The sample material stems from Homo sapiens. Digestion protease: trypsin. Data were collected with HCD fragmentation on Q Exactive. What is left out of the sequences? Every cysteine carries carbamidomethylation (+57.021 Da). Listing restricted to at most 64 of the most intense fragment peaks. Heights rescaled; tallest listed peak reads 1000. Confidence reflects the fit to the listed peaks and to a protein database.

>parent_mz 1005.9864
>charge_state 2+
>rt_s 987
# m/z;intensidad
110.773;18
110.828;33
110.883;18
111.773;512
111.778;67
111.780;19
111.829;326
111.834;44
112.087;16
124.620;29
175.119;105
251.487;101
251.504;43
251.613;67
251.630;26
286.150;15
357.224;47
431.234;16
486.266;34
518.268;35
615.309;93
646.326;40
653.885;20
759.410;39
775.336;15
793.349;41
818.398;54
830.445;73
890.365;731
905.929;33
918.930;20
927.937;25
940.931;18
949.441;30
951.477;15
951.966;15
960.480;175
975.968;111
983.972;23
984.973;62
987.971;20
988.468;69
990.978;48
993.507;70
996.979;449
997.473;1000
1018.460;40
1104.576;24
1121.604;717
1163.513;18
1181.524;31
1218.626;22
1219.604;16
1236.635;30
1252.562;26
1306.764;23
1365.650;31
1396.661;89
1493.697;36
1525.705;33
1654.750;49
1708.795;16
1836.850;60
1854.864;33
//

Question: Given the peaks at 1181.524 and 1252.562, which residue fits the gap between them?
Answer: That is a gap of 71.038, so it matches alanine (A) (residue mass 71.037).

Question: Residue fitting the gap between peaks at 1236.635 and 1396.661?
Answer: Spacing 160.026 -> cysteine (C) with carbamidomethylation, residue mass 160.031.

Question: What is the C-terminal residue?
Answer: The residue is arginine (R).

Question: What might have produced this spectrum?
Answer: ISREECDKYALQSQQR
Confidence: 0.99
Alternative assignments: none

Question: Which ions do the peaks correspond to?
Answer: 112.087 is immonium R-NH3, 175.119 is y(1), 286.150 is y(2)-NH3, 357.224 is b(3), 431.234 is y(3), 486.266 is b(4), 518.268 is y(4), 615.309 is b(5), 646.326 is y(5), 759.410 is y(6), 775.336 is b(6), 830.445 is y(7), 890.365 is b(7), 905.929 is y(14)^2, 918.930 is b(15)^2, 940.931 is y(15)-NH3^2, 949.441 is y(15)^2, 993.507 is y(8), 996.979 is prec-H2O^2, 997.473 is prec-NH3^2, 1018.460 is b(8), 1104.576 is y(9)-NH3, 1121.604 is y(9), 1163.513 is b(9)-H2O, 1181.524 is b(9), 1218.626 is y(10)-H2O, 1219.604 is y(10)-NH3, 1236.635 is y(10), 1252.562 is b(10), 1365.650 is b(11), 1396.661 is y(11), 1493.697 is b(12), 1525.705 is y(12), 1654.750 is y(13), 1708.795 is b(14), 1836.850 is b(15)

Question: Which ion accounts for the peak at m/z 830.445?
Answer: For m/z 830.445, the assignment is y(7): the last 7 residues (ALQSQQR), charge 1+.

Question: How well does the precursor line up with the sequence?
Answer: Theoretical m/z 1005.9867; mass error -0.3 ppm.

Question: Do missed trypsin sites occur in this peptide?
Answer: 2, located after R3 and K8.

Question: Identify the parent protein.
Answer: 3-ketoacyl-CoA thiolase, mitochondrial (ACAA2, P42765), residues 174 to 189.